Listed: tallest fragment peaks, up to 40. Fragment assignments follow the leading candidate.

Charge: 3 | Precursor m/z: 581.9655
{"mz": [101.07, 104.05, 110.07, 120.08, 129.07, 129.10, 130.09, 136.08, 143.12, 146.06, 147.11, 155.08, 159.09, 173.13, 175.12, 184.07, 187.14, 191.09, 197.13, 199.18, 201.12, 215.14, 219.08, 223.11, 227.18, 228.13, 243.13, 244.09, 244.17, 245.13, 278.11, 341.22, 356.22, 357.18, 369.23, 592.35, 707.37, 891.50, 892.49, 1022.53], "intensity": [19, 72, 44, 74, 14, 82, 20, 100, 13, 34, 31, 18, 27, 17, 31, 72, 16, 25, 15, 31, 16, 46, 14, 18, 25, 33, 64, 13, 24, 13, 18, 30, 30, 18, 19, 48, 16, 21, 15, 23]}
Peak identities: 104.05 (immonium M); 129.10 (y1-18); 130.09 (y1-17); 136.08 (immonium Y); 147.11 (y1); 191.09 (a2); 219.08 (b2); 228.13 (int(GGL)); 278.11 (int(YGG)); 341.22 (int(GGLL)); 357.18 (int(ALDG)); 592.35 (y5); 707.37 (y6); 891.50 (y8); 1022.53 (y9)
Proposed sequence: MSYGGLLMALDGPYKK (0.90)
Calculated mass: 1742.8735 Da
Share of listed intensity explained: 44%
Backbone bonds with an ion: 6 of 15
Source protein: DNA-directed RNA polymerases I, II, and III subunit RPABC3 (NCU08030, Q7SAL1)
Position in protein: 120-135
Peptide ends: one end was not made by the enzyme
Residues the ladder does not order: M1-S2, Y3-L7, A9-L10, G12-K15

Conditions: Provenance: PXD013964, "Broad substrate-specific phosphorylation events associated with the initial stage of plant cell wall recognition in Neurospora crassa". Sample species: Neurospora crassa. Sample conditions: strain: FGSC 2489; genotype: wild type; medium: Vogel's salts, pre-grown on 2% sucrose; treatment: D-galacturonic acid + L-rhamnose; dose: 1 mM each; time: 2 minute. Proteins were subjected to digestion with trypsin. Data were collected on Q Exactive.